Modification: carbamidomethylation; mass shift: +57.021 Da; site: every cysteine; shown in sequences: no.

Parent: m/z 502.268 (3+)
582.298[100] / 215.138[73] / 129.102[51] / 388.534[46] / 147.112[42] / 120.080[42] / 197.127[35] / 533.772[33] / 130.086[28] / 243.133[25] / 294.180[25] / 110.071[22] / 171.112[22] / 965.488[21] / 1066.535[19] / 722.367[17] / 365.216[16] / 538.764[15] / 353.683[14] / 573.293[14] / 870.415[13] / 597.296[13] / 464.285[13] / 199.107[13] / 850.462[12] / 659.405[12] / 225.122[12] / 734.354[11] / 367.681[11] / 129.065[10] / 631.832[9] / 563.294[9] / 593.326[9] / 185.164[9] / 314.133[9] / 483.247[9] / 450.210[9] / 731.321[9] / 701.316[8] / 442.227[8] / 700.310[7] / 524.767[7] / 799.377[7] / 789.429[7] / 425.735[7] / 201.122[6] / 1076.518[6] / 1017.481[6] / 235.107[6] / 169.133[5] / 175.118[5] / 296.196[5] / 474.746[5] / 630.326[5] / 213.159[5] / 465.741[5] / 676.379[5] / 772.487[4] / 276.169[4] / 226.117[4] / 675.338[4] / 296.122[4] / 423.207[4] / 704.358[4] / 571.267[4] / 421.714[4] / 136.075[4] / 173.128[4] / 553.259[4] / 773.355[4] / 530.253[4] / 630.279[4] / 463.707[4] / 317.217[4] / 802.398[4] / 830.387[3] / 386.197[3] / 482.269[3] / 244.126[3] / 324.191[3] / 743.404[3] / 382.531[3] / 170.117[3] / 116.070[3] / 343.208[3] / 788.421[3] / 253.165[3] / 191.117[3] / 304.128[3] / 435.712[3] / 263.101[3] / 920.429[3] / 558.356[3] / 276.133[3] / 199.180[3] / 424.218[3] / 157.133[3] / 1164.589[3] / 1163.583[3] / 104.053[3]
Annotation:
147.11 y_1 +K
294.18 y_2 +F
365.22 y_3 +A
464.29 y_4 +V
593.33 y_5 +E
722.37 y_6 +E
850.46 y_7 +K
425.74 y_7++
965.49 y_8 +D
483.25 y_8++
1066.54 y_9 +T
533.77 y_9++
1163.58 y_10 +P
582.30 y_10++
388.53 y_10+++
631.83 y_11++ +V
243.13 b_2 +EI
129.10 y_1-H2O
130.09 y_1-NH3
276.17 y_2-H2O
704.36 y_6-H2O
524.77 y_9-H2O++
573.29 y_10-H2O++
225.12 b_2-H2O
324.19 b_3-H2O
215.14 a_2
169.13 int VP-CO
171.11 int VA
185.16 int IV-CO
197.13 int VP
199.11 int PT
213.16 int IV
244.13 int DK
296.12 int PTD-H2O
314.13 int PTD
442.23 int PTDK
571.27 int PTDKE
700.31 int PTDKEE
120.08 imm. F
1164.59 y_10 M+1
Ranking:
* EIVPTDKEEVAFK (confident)
Formula: C68H109N15O23 | Calculated monoisotopic mass: 1503.7821 Da | Bonds covered: 11 of 12 | Taxon: Sparus aurata | Order not shown by the fragments: E1-I2
Likely interfering peptide: IRPDDHITIQGLK/3 at m/z 502.62, with y_3 317.22, b_4 482.27, y_5 558.36, b_5 597.30, y_6 659.41, b_6 734.35, y_7 772.49

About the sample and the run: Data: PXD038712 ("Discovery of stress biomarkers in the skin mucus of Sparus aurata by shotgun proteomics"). Material from Sparus aurata was analysed. Sample details: material: skin mucus; treatment: hypoxia. Protease: trypsin. The mass spectrometer used for acquisition was Q Exactive.